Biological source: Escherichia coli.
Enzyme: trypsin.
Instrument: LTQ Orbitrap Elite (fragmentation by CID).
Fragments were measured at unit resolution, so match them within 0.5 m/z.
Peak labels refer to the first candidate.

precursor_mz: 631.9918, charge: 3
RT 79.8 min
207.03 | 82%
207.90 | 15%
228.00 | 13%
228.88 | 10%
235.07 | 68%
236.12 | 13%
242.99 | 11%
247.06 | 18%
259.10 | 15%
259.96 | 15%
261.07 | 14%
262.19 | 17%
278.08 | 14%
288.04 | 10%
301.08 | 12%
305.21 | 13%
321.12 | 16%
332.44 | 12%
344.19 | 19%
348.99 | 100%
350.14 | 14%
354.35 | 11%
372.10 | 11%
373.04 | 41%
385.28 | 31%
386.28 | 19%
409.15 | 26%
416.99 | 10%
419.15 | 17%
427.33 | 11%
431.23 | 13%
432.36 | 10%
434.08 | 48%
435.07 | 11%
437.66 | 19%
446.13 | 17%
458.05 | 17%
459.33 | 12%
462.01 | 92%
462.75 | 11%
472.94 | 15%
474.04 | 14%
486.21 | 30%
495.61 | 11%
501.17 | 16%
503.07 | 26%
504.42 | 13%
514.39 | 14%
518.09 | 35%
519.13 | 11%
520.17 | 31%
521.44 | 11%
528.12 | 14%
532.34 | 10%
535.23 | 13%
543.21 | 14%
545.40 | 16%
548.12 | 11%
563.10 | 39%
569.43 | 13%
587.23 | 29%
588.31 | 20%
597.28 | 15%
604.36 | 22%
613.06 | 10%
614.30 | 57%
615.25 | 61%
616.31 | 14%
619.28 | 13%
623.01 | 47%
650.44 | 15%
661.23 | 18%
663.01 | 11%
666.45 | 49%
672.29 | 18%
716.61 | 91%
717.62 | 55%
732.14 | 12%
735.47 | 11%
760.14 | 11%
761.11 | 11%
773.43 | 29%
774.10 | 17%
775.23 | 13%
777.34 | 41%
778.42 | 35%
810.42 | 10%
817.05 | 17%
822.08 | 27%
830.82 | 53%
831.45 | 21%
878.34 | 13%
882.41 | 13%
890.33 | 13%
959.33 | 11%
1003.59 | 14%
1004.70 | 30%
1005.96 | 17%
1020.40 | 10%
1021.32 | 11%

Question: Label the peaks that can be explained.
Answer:
348.99	b3
462.01	b4
716.61	y12(2+)
207.03	a2
235.07	b2
830.82	y14(2+)
666.45	y11(2+)
623.01	y10(2+)
777.34	y6
563.10	b5
773.43	y13(2+)
321.12	a3
350.14	b3 M+1
1020.40	b9

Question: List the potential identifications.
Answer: AYNLTSVRDPNEM(+15.99)LVR
Assignment confidence: 99%
Not ruled out: -

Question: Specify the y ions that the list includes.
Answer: y6, y10, y11, y12, y13 and y14.

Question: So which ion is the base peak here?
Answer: m/z: 348.99 | Ion: b3 | Description: the first 3 residues (AYN), charge 1+

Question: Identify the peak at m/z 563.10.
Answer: m/z 563.10 corresponds to b5, i.e. the first 5 residues (AYNLT), charge 1+.

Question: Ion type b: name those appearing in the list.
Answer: b2, b3, b4, b5 and b9.